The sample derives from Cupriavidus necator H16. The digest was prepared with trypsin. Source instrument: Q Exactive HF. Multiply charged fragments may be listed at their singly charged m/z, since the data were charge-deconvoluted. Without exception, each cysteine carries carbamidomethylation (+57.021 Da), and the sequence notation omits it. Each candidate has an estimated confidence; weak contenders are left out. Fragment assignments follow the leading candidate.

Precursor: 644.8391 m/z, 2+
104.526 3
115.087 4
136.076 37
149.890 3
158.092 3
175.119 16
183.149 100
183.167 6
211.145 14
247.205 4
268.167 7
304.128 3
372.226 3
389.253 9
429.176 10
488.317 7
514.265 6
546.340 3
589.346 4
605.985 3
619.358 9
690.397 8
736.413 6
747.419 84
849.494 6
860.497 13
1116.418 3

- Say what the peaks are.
  y1 +R (175.119), y3 +TL (389.253), y4 +V (488.317), y5 +M (619.358), y6 +A (690.397), y7 +G (747.419), y8 +I (860.497), b4 (429.176), y1-NH3 (158.092), y3-NH3 (372.226), a3 (304.128), int(PI-CO) (183.149), int(PI) (211.145), int(PIG) (268.167), imm Y (136.076)

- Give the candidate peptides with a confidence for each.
  [-17.0265]-QGYPIGAMVTLR (prob. 0.98)

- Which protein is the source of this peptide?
  Large ribosomal subunit protein uL5 (rplE, Q0K631), residues 82 to 93.